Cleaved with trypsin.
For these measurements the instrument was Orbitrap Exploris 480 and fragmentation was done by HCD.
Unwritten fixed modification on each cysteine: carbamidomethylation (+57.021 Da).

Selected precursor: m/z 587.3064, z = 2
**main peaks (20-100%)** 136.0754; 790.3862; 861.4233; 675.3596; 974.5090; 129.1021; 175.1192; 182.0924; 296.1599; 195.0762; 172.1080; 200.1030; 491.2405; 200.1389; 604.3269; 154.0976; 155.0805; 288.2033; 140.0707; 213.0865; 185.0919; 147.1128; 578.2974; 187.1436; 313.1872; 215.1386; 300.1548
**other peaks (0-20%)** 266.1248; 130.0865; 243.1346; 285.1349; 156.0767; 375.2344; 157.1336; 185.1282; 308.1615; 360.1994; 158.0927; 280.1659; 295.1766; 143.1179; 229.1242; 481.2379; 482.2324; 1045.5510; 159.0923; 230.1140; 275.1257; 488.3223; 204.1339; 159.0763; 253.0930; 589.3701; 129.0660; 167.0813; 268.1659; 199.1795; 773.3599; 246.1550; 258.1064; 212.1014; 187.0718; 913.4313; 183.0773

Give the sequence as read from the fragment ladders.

For precursor m/z 587.3064 and charge 2+: neutral mass 1172.598 Da.

Start at 19.018 (water plus a proton) and follow the y series from the C-terminus:
y1 175.1192: +156.1014 = R
y2 246.1550: +71.0358 = A
y3 360.1994: +114.0444 = N
y4 491.2405: +131.0411 = M
y5 604.3269: +113.0864 = L/I
y6 675.3596: +71.0327 = A
y7 790.3862: +115.0266 = D
y8 861.4233: +71.0371 = A
y9 974.5090: +113.0857 = L/I
y10 1045.5510: +71.0420 = A
Delta (MH+ - last y): 128.05 = Q

Stepping through the b ions from the N-terminus, beginning from a proton (1.007):
b2 200.1030: +199.0957 = tentatively A + Q, order unknown
b3 313.1872: +113.0842 = L/I

Matched to QALADALMNAR, 1172.597 Da calc. The mass differences alone cannot distinguish L from I.

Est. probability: 0.99
Peaks accounted for: 790.3862 y7, 861.4233 y8, 675.3596 y6, 974.5090 y9, 175.1192 y1, 182.0924 b2-H2O, 296.1599 b3-NH3, 172.1080 a2, 200.1030 b2, 491.2405 y4, 604.3269 y5, 578.2974 precursor-H2O++, 313.1872 b3, 300.1548 internal-LAD, 157.1336 internal-AL-CO, 185.1282 internal-AL, 360.1994 y3, 158.0927 y1-NH3, 295.1766 b3-H2O, 481.2379 b5-H2O, 1045.5510 y10, 159.0763 internal-AD-CO, 773.3599 y7-NH3, 246.1550 y2, 258.1064 internal-ADA, 187.0718 internal-AD, 183.0773 b2-NH3